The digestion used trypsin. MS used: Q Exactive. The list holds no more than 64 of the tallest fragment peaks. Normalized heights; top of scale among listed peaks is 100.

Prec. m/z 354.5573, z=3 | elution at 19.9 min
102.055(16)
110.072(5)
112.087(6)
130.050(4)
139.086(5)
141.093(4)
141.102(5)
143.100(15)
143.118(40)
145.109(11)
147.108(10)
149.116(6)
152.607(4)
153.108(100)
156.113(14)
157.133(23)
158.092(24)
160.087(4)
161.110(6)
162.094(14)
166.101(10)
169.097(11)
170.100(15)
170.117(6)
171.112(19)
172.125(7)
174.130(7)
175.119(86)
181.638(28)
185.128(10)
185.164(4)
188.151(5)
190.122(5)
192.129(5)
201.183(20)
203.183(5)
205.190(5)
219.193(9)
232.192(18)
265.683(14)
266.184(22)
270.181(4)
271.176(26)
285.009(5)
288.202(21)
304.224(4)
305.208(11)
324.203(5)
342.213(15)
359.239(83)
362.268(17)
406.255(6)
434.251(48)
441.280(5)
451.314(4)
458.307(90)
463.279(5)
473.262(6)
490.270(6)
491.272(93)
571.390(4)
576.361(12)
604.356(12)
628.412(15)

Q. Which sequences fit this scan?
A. (itraq8)-EGIVALR (confident)

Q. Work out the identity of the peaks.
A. 102.055: immonium E; 112.087: immonium R-NH3; 143.118: GI-CO internal; 157.133: AL-CO internal; 158.092: y1-NH3; 171.112: GI internal; 175.119: y1; 185.128: AL internal; 270.181: GIV internal; 271.176: y2-NH3; 288.202: y2; 342.213: y3-NH3; 359.239: y3; 406.255: a1; 434.251: b1; 441.280: y4-NH3; 458.307: y4; 463.279: a2; 473.262: b2-H2O; 491.272: b2; 571.390: y5; 576.361: a3; 604.356: b3; 628.412: y6

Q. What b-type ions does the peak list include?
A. b1, b2 and b3.